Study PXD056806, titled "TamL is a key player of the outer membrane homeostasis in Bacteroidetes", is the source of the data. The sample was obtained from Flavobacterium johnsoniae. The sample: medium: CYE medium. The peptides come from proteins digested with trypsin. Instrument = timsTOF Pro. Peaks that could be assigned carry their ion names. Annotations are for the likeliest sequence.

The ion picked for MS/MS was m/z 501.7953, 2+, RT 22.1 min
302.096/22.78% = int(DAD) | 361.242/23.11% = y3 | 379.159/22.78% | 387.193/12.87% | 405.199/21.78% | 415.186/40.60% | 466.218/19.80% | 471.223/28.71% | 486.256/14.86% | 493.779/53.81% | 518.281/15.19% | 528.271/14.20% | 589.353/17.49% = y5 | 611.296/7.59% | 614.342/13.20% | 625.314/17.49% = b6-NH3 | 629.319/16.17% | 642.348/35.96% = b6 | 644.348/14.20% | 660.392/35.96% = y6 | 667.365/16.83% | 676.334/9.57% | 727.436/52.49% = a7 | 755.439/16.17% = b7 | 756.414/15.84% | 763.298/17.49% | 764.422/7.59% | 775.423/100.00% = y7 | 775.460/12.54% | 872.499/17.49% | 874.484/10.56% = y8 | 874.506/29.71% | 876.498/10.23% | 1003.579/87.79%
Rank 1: KVDADLITK
Estimated probability: 99%
Chemical formula: C44H79N11O15
Theoretical neutral mass: 1001.5757 Da
Share of listed intensity explained: 39%
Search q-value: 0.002
Measured neutral mass: 1001.576 Da
Residues whose order the peaks leave open: D5-L6, T8-K9